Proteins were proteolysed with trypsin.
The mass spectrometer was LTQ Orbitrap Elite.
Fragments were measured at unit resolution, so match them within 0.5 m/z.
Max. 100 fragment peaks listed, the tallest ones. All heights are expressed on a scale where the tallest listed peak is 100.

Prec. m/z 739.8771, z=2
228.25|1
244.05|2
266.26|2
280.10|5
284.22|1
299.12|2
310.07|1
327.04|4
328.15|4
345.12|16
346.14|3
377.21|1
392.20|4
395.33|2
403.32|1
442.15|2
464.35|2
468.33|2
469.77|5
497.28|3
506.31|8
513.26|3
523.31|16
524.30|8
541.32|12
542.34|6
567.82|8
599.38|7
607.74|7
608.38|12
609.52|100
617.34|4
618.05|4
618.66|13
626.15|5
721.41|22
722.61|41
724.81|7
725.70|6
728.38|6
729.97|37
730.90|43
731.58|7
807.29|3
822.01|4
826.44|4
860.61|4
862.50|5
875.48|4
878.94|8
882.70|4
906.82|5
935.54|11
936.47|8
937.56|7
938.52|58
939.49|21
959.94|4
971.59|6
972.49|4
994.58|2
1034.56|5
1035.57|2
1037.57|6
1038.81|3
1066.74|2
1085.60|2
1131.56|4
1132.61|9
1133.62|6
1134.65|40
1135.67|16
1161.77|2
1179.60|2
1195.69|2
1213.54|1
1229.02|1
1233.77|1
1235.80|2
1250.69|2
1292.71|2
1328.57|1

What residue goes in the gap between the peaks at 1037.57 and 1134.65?
A residue mass of 97.05, that of proline (P), matches the observed gap of 97.08.

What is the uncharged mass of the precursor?
Applying (m/z − 1.00728) × 2 yields 1477.740 Da.

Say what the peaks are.
266.26	y2+
395.33	y3+
542.34	y4+
599.38	y5+
728.38	y6+
938.52	y8+
469.77	y8++
1037.57	y9+
1134.65	y10+
567.82	y10++
1235.80	y11+
618.66	y11++
244.05	b2+
345.12	b3+
541.32	b5+
937.56	b9+
609.52	y11-H2O++
523.31	b5-H2O+
862.50	b8-H2O+
513.26	a5+
730.90	p-H2O++
939.49	y8+ 13C
1135.67	y10+ 13C

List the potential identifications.
WGTPVPLEGFEDK[+4.0251] - high, 99%

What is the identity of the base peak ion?
The peak at m/z 609.52 comes from y11-H2O++, that is, the last 11 residues (TPVPLEGFEDK), charge 2+ after loss of water.

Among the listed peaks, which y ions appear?
y2, y3, y4, y5, y6, y8, y9, y10 and y11.

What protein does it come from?
Methionine--tRNA ligase, cytoplasmic (MARS1, P56192), residues 501 to 513.